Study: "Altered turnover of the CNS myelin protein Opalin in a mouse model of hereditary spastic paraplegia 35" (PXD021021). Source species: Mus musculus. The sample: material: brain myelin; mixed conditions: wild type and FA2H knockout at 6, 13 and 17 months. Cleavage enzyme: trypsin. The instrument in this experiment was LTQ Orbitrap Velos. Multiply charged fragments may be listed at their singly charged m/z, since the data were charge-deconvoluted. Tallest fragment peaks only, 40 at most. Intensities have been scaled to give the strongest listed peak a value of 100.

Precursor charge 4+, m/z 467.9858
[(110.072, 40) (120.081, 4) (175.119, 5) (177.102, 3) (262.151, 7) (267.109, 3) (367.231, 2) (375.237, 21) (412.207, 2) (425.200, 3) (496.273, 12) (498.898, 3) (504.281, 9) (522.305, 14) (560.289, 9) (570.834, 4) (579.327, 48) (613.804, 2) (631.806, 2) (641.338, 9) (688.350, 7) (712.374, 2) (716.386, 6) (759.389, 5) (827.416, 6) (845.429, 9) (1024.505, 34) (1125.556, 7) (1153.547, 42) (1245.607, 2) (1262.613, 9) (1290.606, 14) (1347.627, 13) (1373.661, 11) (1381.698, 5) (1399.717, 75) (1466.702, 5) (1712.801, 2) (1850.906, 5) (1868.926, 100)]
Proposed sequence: [TMT6plex]-HEERQDEHGFISR (confidence 0.99)
Modified residues: a TMT 6/10/11-plex tag on the N-terminus
Chemical formula: C76[13C]4H122N25[15N]O26
Precursor mass error: +0.7 ppm
Explained intensity: 73%
Cleavages seen: 9 of 12
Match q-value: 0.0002
Source protein: Alpha-crystallin B chain (Cryab, P23927)
Location: 104-116
Measured neutral mass: 1867.914 Da
Residues whose order the peaks leave open: E3-D6
Peak annotations:
y1+	175.119
y2+	262.151
y3+	375.237
y4+	522.305
y5+	579.327
y6+	716.386
y7+	845.429
y11+	1373.661
b1+	367.231
b2+	496.273
b6+	1024.505
b7+	1153.547
b8+	1290.606
b9+	1347.627
y7-H2O+	827.416
y10-H2O++	613.804
a7+	1125.556
a8+	1262.613
precursor+	1868.926
int(EH)	267.109
Imm-H	110.072
Imm-F	120.081